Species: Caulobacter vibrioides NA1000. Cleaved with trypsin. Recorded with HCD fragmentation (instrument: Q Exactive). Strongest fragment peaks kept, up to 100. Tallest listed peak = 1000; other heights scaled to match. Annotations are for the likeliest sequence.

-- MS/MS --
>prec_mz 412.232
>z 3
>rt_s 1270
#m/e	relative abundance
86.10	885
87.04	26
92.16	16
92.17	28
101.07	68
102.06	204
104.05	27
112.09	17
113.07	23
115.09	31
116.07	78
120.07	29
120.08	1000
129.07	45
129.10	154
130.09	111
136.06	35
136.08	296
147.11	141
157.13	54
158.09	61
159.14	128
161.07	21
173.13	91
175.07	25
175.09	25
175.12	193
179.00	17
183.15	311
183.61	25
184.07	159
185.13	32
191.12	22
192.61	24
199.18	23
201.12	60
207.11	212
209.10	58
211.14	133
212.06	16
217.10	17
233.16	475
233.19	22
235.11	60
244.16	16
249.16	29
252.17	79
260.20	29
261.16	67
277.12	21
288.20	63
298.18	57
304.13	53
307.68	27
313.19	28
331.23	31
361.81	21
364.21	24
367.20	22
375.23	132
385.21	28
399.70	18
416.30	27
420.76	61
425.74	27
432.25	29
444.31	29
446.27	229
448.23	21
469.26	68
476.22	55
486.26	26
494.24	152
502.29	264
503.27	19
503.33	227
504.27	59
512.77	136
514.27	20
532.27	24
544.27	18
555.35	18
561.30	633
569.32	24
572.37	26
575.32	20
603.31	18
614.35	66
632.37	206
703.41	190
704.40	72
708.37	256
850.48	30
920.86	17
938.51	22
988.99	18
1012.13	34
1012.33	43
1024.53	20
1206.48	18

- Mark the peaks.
  y(1) +K: 147.11
y(3) +LR: 416.30
y(4) +S: 503.33
y(4)++: 252.17
y(5) +E: 632.37
y(6) +A: 703.41
y(7) +F: 850.48
y(7)++: 425.74
y(8)++ +S: 469.26
y(9) +S: 1024.53
y(9)++: 512.77
y(10)++ +L: 569.32
b(2) +PL: 211.14
b(3) +S: 298.18
b(4) +S: 385.21
b(5) +F: 532.27
b(6) +A: 603.31
y(1)-H2O: 129.10
y(1)-NH3: 130.09
y(5)-H2O: 614.35
y(5)-H2O++: 307.68
b(4)-H2O: 367.20
b(5)-H2O: 514.27
a(2): 183.15
a(6): 575.32
internal-LS-CO: 173.13
internal-SS: 175.07
internal-LS: 201.12
internal-SF-CO: 207.11
internal-SF-H2O: 217.10
internal-SF: 235.11
internal-ESLR: 486.26
Imm-L/I: 86.10
Imm-E: 102.06
Imm-R-NH3: 112.09
Imm-F: 120.08

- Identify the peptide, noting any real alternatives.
  1) PLSSFAESLRK (99%)

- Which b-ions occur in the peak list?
  b2, b3, b4, b5 and b6.

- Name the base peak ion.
  For m/z 120.08, the assignment is Imm-F: the immonium ion of phenylalanine.

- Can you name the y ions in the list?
  y1, y3, y4, y5, y6, y7, y8, y9 and y10.

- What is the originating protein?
  non-specific protein-tyrosine kinase (CCNA_00163, A0A0H3C4L4), residues 518 to 528.